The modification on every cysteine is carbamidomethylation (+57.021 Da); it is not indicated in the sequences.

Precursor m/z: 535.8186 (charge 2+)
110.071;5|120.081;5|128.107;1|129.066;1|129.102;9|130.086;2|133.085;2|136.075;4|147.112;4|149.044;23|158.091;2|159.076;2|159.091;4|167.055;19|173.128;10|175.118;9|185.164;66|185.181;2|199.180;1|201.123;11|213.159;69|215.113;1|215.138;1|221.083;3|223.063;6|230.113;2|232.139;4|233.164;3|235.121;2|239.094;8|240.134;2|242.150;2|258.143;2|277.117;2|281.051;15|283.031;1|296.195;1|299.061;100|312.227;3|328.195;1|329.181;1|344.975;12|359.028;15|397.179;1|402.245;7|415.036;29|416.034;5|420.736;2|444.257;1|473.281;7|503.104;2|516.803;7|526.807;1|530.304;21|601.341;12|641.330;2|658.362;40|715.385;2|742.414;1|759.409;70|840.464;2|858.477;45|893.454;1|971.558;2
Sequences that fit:
1. VLVTGAGAGLGR (0.99)
Modified residues: none
Error: -1.6 ppm
Neutral mass: 1069.623 Da
Residues whose order the peaks leave open: G9-L10
Peak identities:
ion	m/z
y9+	759.41
b2+	213.16
a2+	185.16
y10+	858.48
y8+	658.36
y6+	530.30
y7+	601.34
VT internal	201.12
VT-CO internal	173.13
y1+	175.12
y4+	402.25
y5+	473.28
y2+	232.14
b3+	312.23
TGA internal	230.11
TG internal	159.08
y10-H2O++	420.74
y1-NH3+	158.09
y11+	971.56
VTG-H2O internal	240.13
VTG internal	258.14
y10-H2O+	840.46
AGL internal	242.15
y8-NH3+	641.33
VTGA internal	329.18
GA internal	129.07
y2-NH3+	215.11
y3-NH3+	328.20
p-H2O++	526.81

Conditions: Sample species: Homo sapiens. Fragmentation = HCD.